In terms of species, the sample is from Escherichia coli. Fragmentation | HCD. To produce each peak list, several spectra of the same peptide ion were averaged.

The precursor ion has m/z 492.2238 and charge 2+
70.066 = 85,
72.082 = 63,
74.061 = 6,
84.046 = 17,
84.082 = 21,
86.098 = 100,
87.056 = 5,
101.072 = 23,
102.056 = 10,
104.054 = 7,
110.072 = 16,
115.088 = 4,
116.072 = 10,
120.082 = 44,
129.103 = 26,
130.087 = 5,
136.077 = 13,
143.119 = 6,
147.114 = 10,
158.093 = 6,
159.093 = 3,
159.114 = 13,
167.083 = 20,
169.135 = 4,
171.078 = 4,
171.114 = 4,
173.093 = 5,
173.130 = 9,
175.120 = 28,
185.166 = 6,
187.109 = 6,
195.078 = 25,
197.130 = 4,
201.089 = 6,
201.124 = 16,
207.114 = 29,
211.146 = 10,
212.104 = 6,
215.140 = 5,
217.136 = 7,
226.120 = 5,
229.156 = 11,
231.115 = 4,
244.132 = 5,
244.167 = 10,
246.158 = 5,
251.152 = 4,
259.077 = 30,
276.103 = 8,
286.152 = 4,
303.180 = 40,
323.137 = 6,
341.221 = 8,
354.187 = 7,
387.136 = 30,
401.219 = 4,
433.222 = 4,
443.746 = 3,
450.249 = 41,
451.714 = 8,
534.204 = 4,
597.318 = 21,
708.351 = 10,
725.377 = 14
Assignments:
| m/z | ion |
|---|---|
| 84.046 | a1+ |
| 101.072 | immonium Q |
| 104.054 | immonium M |
| 120.082 | immonium F |
| 158.093 | y1-NH3+ |
| 175.120 | y1+ |
| 195.078 | b2-CH4SO+ |
| 246.158 | y2+ |
| 259.077 | b2+ |
| 286.152 | y3-NH3+ |
| 303.180 | y3+ |
| 323.137 | b3-CH4SO+ |
| 387.136 | b3+ |
| 433.222 | y4-NH3+ |
| 450.249 | y4+ |
| 534.204 | b4+ |
| 597.318 | y5+ |
| 708.351 | y6-NH3+ |
| 725.377 | y6+ |
Candidates, best first: {"Q(pyro)M(ox)QFFGAR": "99%"}
Modified residues: cyclisation to pyroglutamate on Q1 and oxidation on M2
Elemental formula: C44H62N12O12S
Order not fixed by the main ion series: Q1-M2